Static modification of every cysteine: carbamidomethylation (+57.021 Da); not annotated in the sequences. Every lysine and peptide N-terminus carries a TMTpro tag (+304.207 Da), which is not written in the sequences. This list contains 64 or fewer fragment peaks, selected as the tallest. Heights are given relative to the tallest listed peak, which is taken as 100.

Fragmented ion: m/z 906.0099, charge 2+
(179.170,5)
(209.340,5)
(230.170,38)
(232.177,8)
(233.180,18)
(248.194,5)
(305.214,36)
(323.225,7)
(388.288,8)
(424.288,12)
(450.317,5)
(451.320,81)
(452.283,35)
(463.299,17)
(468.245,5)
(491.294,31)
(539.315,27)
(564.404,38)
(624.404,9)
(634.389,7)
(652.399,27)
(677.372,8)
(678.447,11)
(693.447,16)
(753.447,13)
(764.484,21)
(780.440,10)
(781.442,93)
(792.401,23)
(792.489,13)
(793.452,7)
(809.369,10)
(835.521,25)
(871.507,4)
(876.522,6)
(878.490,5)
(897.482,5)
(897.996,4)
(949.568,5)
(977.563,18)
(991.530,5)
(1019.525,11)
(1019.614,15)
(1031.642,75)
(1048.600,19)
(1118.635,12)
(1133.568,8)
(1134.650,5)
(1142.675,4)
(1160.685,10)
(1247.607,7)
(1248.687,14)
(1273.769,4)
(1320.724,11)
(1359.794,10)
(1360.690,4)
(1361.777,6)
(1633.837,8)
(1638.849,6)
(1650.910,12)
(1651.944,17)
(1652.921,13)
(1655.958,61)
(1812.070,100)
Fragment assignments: {"451.32": "y1 +K", "564.40": "y2 +L", "678.45": "y3 +N", "792.49": "y4 +N", "1019.61": "y6 +NL", "1134.65": "y7 +D", "1320.72": "y8 +W", "491.29": "b1 +W", "677.37": "b2 +W", "792.40": "b3 +D", "1019.53": "b5 +NL", "1133.57": "b6 +N", "1247.61": "b7 +N", "1360.69": "b8 +L", "463.30": "a1", "991.53": "a5", "305.21": "intact tag"}
Candidate: WWDNLNNLK (confidence 99%)
Molecular formula: C72[13C]14H129N17[15N]4O21
Precursor mass error: +1.6 ppm
Explained intensity: 28%
Cleavages seen: 7 of 8
Protein: isopentenyl-diphosphate Delta-isomerase (LOC103058764, A0A9F2KWL2)
Organism: Python bivittatus
Measured neutral mass: 1810.005 Da
Stretches of unproven order: N4-L5

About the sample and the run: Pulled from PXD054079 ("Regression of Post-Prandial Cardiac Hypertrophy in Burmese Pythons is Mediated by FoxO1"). Sample species: Python bivittatus. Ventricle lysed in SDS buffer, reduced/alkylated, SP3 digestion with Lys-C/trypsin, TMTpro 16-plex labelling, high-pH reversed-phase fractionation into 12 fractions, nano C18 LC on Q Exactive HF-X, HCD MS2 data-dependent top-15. Sample conditions: material: heart ventricle tissue; mixed: pooled feeding timepoints (TMT multiplex). Protein digestion was performed with trypsin. Spectrometer: Q Exactive HF-X. Multiply charged fragments may be listed at their singly charged m/z, since the data were charge-deconvoluted.